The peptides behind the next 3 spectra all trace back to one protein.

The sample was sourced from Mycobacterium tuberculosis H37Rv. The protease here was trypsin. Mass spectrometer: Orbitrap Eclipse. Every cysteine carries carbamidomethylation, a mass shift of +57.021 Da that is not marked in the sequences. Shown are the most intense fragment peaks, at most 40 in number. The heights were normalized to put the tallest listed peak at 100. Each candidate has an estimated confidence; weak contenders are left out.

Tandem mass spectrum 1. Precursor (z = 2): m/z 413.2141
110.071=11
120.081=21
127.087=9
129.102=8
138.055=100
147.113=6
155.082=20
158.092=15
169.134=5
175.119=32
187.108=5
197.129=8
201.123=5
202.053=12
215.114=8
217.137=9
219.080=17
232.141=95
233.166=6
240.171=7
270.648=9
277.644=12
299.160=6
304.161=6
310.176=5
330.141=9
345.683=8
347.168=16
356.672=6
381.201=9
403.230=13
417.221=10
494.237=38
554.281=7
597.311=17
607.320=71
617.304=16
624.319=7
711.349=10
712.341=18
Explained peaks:
| m/z | ion |
|---|---|
| 175.119 | y1 |
| 304.161 | y2 |
| 403.230 | y3 |
| 270.648 | y4^2 |
| 597.311 | y5 |
| 299.160 | y5^2 |
| 712.341 | y6 |
| 356.672 | y6^2 |
| 158.092 | y1-NH3 |
| 201.123 | a2 |
| 110.071 | H immonium |
Top candidate: LDGHVER
How sure: 99%

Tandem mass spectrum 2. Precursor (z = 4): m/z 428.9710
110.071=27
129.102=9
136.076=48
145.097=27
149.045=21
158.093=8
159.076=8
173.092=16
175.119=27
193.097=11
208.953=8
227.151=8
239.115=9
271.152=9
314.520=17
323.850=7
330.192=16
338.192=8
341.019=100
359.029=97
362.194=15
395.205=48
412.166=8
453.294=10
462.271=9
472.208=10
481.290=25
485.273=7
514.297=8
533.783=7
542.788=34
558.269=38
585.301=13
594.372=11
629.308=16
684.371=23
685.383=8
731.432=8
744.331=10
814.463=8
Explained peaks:
| m/z | ion |
|---|---|
| 175.119 | y1 |
| 395.205 | y3 |
| 558.269 | y4 |
| 629.308 | y5 |
| 744.331 | y6 |
| 271.152 | b2 |
| 481.290 | b4 |
| 594.372 | b5 |
| 731.432 | b6 |
| 485.273 | b8^2 |
| 323.850 | b8^3 |
| 542.788 | b9^2 |
| 362.194 | b9^3 |
| 158.093 | y1-NH3 |
| 814.463 | b7-H2O |
| 533.783 | b9-H2O^2 |
| 453.294 | a4 |
| 239.115 | internal-HT |
| 110.071 | H immonium |
| 136.076 | Y immonium |
Top candidate: NRPILHTHDAYGYR
How sure: 99%

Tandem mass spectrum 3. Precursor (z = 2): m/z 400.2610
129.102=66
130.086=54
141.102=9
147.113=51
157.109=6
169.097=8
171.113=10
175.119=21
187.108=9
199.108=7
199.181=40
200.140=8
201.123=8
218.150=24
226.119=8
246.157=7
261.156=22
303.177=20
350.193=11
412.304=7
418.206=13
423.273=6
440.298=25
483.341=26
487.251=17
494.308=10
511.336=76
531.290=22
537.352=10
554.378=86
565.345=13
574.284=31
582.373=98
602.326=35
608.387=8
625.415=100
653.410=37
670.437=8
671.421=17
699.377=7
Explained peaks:
| m/z | ion |
|---|---|
| 147.113 | y1 |
| 218.150 | y2 |
| 440.298 | b4 |
| 511.336 | b5 |
| 582.373 | b6 |
| 653.410 | b7 |
| 129.102 | y1-H2O |
| 130.086 | y1-NH3 |
| 200.140 | y2-H2O |
| 201.123 | y2-NH3 |
| 423.273 | b4-NH3 |
| 494.308 | b5-NH3 |
| 565.345 | b6-NH3 |
| 412.304 | a4 |
| 483.341 | a5 |
| 554.378 | a6 |
| 625.415 | a7 |
Top candidate: RIGLAAAK
How sure: 98%

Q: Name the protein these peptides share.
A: Probable acyl-CoA dehydrogenase FadE8 (fadE8, I6X9J0).

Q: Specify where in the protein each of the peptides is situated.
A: NRPILHTHDAYGYR (63-76), RIGLAAAK (372-379), LDGHVER (460-466).

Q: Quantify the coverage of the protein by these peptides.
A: The peptides cover 29 of the 542 residues, i.e. 5%.